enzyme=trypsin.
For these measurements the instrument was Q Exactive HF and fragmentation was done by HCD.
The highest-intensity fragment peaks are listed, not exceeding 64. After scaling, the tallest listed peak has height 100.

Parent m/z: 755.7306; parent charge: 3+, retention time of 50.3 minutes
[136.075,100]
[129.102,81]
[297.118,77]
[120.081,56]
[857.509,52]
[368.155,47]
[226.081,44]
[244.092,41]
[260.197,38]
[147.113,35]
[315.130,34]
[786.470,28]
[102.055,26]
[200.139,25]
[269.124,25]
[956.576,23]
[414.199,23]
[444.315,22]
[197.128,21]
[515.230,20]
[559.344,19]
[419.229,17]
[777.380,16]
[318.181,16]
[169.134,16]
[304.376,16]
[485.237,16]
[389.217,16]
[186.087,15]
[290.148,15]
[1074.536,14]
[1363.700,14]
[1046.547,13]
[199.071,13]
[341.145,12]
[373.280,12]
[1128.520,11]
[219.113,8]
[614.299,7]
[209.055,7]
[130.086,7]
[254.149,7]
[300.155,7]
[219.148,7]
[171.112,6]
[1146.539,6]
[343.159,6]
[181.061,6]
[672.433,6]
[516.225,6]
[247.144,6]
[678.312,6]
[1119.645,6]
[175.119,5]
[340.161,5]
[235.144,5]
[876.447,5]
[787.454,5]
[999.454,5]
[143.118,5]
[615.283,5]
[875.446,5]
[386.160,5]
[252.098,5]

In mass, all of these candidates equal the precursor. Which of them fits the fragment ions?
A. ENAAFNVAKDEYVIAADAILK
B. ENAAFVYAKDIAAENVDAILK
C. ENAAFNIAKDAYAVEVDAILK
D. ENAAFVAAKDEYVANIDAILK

Candidate D. Matches (b and y ions) = 8 for A, 8 for B, 10 for C and 14 for D.

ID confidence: very strong
Peak annotations:
147.11 → y1+
260.20 → y2+
373.28 → y3+
444.32 → y4+
559.34 → y5+
672.43 → y6+
786.47 → y7+
857.51 → y8+
956.58 → y9+
1119.65 → y10+
1363.70 → y12+
244.09 → b2+
315.13 → b3+
1146.54 → b11+
129.10 → y1-H2O+
130.09 → y1-NH3+
226.08 → b2-H2O+
297.12 → b3-H2O+
368.16 → b4-H2O+
515.23 → b5-H2O+
614.30 → b6-H2O+
615.28 → b6-NH3+
1128.52 → b11-H2O+
102.06 → a1+
143.12 → int(VA-CO)
171.11 → int(VA)
186.09 → int(NA)
200.14 → int(AK)
219.11 → int(AF)
219.15 → int(FV-CO)
247.14 → int(FV)
290.15 → int(AAF)
300.16 → int(IDA)
318.18 → int(AFV)
343.16 → int(NID)
389.22 → int(AAFV)
414.20 → int(ANID)
120.08 → imm(F)
136.08 → imm(Y)